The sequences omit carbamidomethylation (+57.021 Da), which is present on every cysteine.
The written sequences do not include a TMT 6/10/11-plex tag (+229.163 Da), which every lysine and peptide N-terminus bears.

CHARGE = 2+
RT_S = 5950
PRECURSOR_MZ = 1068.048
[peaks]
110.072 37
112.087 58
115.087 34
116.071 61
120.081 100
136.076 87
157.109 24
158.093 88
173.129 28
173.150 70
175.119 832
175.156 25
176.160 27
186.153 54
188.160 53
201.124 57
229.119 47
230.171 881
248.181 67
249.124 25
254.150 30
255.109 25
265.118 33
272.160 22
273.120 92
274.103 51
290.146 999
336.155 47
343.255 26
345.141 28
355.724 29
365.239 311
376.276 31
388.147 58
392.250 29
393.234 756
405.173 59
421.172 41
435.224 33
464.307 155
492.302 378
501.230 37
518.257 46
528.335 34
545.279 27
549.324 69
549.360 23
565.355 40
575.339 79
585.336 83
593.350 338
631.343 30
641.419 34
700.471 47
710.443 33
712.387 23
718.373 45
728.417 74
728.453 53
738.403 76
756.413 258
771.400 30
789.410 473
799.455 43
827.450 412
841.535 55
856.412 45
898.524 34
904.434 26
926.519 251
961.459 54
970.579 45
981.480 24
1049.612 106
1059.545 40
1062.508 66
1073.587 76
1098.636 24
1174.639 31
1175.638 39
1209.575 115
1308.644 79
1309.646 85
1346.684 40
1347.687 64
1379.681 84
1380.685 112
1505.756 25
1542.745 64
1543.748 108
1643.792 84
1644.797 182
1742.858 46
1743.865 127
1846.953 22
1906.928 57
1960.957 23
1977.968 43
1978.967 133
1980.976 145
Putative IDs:
  YVTYAVFTGDASILDDR	confident, 99%
Chemical formula: C94[13C]4H148N21[15N]O31
Ions assigned:
* 175.12 = y1
* 290.15 = y2
* 405.17 = y3
* 518.26 = y4
* 631.34 = y5
* 718.37 = y6
* 789.41 = y7
* 904.43 = y8
* 961.46 = y9
* 1062.51 = y10
* 1209.58 = y11
* 1308.64 = y12
* 1379.68 = y13
* 1542.75 = y14
* 1643.79 = y15
* 1742.86 = y16
* 393.23 = b1
* 492.30 = b2
* 593.35 = b3
* 756.41 = b4
* 827.45 = b5
* 926.52 = b6
* 1073.59 = b7
* 1174.64 = b8
* 1346.68 = b10
* 157.11 = y1-H2O
* 158.09 = y1-NH3
* 273.12 = y2-NH3
* 388.15 = y3-NH3
* 501.23 = y4-NH3
* 771.40 = y7-H2O
* 575.34 = b3-H2O
* 738.40 = b4-H2O
* 365.24 = a1
* 464.31 = a2
* 565.36 = a3
* 728.42 = a4
* 799.46 = a5
* 898.52 = a6
* 173.13 = int(VT-CO)
* 201.12 = int(VT)
* 229.12 = int(LD)
* 249.12 = int(FT)
* 254.15 = int(ASI-H2O)
* 265.12 = int(TY)
* 272.16 = int(ASI)
* 274.10 = int(TGD)
* 336.16 = int(TYA)
* 345.14 = int(TGDA)
* 421.17 = int(FTGD)
* 435.22 = int(VTYA)
* 112.09 = imm R-NH3
* 120.08 = imm F
* 136.08 = imm Y
* 230.17 = intact tag
* 1175.64 = b8 M+1
* 1309.65 = y12 M+1
* 1347.69 = b10 M+1
* 1380.69 = y13 M+1
* 1543.75 = y14 M+1

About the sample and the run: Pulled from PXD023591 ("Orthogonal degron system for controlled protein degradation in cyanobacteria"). The biological source of the sample is Synechococcus elongatus PCC 7942 = FACHB-805. The study installs and optimizes an orthogonal degron system for inducible, controlled protein degradation in the cyanobacterium Synechococcus elongatus PCC 7942. Proteome-wide effects were assessed by TMT-labelled quantitative proteomics comparing uninduced cultures with cultures induced for 2 h and 4 h, three replicates each, all multiplexed in one run. Conditions of this sample: strain: PCC 7942; method: TMT labelling, nanoLC-MS/MS Q Exactive HF-X, HCD DDA; mixed conditions: uninduced, 2 h induced, 4 h induced degron system (3 replicates each). Digestion enzyme: trypsin.